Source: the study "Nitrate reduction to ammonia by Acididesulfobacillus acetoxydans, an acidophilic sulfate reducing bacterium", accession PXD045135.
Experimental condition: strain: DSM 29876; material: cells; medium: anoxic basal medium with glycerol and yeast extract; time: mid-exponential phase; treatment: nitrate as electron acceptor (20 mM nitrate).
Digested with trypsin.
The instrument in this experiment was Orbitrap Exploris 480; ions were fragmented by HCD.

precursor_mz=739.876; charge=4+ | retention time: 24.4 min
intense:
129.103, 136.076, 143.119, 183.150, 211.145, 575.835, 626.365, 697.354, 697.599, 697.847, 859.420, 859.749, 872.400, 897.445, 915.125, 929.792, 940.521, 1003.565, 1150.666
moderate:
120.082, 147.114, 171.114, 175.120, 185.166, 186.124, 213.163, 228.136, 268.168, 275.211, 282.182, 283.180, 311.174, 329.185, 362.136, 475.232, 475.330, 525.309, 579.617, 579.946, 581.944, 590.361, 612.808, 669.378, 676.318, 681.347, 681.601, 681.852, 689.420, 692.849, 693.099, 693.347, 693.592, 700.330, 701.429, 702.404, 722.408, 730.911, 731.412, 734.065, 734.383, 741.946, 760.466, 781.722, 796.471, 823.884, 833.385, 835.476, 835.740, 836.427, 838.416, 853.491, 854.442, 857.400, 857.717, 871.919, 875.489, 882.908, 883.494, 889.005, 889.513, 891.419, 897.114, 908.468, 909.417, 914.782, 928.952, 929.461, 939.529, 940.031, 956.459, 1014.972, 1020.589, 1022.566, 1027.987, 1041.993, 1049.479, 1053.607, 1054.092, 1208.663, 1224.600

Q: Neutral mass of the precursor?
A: The expression (m/z − 1.00728) × 4 evaluates to 2955.475 Da.

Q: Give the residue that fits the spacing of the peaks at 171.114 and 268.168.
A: The separation is 97.054, consistent with proline (P) at residue mass 97.053.

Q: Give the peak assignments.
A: y1 +K 147.114; y2 +K 275.211; y4 +TV 475.330; y5 +D 590.361; y6 +V 689.420; y7 +A 760.466; y8 +D 875.489; y9 +F 1022.566; y11 +SV 1208.663; y21+++ 835.740; y22+++ +A 859.420; y23+++ +L 897.114; y24+++ +P 929.461; y24++++ 697.354; b2 +GL 171.114; b3 +P 268.168; y1-H2O 129.103; y18-NH3++ 1041.993; b16-H2O++ 909.417; a2 143.119; int PLA 282.182; immonium F 120.082; immonium Y 136.076; y24++++ isotope 697.599; y24++++ 2nd isotope 697.847; y22+++ isotope 859.749; y23+++ isotope 897.445; y24+++ isotope 929.792

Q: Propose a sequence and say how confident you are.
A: GLPLAYNKDM(ox)QEDKESVFDAVDTVKK
Conf.: very strong, 99%
Looks chimeric with: IGGTPLGSGIPGPVTR, charge 2, m/z 739.92; its peaks: y1 175.120; b3 228.136; b4 329.185; y6 626.365; y8 796.471; b10 853.491; y12 1150.666